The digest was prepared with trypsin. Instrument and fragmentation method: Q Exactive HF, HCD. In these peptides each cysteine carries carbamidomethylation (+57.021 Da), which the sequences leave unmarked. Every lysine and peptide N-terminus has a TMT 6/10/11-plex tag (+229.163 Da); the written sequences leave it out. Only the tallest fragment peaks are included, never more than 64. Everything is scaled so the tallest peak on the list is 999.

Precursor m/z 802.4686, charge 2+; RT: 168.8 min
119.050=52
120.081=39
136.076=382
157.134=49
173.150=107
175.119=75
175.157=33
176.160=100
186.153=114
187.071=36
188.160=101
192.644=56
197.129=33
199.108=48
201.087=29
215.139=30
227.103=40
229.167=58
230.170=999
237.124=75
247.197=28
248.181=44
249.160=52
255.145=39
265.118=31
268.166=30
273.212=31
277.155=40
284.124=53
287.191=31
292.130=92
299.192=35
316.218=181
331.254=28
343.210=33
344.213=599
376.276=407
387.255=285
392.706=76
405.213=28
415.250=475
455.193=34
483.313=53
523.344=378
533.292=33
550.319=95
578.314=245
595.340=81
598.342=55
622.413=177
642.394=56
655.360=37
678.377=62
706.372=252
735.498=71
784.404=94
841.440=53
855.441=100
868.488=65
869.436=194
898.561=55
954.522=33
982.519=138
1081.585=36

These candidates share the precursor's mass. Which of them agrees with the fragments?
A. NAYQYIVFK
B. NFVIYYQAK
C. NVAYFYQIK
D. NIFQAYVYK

Candidate A: NAYQYIVFK. b and y ions matched in the spectrum: 13 for A, 2 for B, 2 for C and 2 for D.

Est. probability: 99%
Peak labels:
230.170	whole tag
344.213	b1
415.250	b2
376.276	y1
136.076	imm Y
523.344	y2
387.255	a2
706.372	b4
578.314	b3
869.436	b5
316.218	a1
622.413	y3
982.519	b6
550.319	a3
292.130	int. YQ
595.340	y7(2+)
735.498	y4
678.377	a4
898.561	y5
841.440	a5
249.160	int. YI-CO
277.155	int. YI
120.081	imm F
1081.585	b7
455.193	int. YQY
954.522	a6
405.213	int. QYI